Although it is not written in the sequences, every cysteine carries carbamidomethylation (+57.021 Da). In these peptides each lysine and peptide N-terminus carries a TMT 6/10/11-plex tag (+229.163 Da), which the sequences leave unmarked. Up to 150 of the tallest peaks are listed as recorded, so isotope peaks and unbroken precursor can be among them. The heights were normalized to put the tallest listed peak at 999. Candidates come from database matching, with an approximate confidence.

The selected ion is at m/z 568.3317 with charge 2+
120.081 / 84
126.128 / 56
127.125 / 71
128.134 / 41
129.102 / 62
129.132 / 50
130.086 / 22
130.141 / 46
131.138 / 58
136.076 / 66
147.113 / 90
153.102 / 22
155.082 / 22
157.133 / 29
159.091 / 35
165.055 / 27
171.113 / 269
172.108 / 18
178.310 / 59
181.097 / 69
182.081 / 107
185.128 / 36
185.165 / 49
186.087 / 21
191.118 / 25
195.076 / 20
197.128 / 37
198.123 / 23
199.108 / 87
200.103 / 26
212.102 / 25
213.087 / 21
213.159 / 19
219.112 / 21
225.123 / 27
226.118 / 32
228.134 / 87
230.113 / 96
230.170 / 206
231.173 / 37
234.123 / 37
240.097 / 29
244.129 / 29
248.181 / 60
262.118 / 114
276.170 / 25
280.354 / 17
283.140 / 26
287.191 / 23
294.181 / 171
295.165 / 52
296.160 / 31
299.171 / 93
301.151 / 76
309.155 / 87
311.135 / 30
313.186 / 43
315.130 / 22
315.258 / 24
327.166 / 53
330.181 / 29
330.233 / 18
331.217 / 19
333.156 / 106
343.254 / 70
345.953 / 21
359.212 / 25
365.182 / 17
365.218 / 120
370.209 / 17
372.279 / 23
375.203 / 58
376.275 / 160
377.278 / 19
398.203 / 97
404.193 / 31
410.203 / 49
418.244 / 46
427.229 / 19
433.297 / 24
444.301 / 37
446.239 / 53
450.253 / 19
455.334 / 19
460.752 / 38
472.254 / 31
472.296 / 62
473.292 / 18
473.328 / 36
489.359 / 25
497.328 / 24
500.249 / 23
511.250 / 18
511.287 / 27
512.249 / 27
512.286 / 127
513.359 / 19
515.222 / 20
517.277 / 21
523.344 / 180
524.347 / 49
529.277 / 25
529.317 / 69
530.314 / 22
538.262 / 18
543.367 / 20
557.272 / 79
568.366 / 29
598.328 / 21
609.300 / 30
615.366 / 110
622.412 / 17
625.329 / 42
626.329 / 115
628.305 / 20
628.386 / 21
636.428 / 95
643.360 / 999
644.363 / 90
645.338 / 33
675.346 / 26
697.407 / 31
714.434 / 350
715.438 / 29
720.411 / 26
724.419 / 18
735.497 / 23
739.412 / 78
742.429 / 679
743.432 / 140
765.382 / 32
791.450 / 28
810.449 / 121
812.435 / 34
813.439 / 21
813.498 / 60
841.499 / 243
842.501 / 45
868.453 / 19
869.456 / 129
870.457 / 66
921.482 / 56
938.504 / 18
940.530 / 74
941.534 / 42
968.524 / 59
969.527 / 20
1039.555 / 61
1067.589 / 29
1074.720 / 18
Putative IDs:
1. LEGNVVLY	secure, 99%
Elemental formula: C50[13C]4H87N10[15N]O15
Monoisotopic mass: 1134.6488 Da
Error: +0.1 ppm
Intensity explained: 42%
Cleavages seen: 7 of 7
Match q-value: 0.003
Protein: Diamine oxidase [copper-containing] (Aoc1, Q8JZQ5)
Position in protein: 312-319
Protein's organism: Mus musculus
Cleavage: one end was not made by the enzyme
Residues the ladder does not order: none
Peak assignments:
y1 182.08
y2 295.17
b1 343.25
b2 472.30
b3 529.32
b4 643.36
b5 742.43
b6 841.50
b4-NH3 626.33
b5-H2O 724.42
a1 315.26
a2 444.30
a4 615.37
a5 714.43
a6 813.50
NVV internal 313.19
GNVV internal 370.21
Y immonium 136.08
tag ion 230.17
reporter 126.13
reporter 127.13
reporter 128.13
reporter 129.13
reporter 130.14
reporter 131.14
tag ion iso1 231.17
b4 iso1 644.36
a5 iso1 715.44
b5 iso1 743.43
b6 iso1 842.50

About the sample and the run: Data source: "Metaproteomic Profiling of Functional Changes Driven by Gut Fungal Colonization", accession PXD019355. Taxonomy: Mus musculus. Experimental condition: material: jejunal tissue. The protease used was trypsin. Spectra were recorded on Orbitrap Fusion Lumos using HCD fragmentation.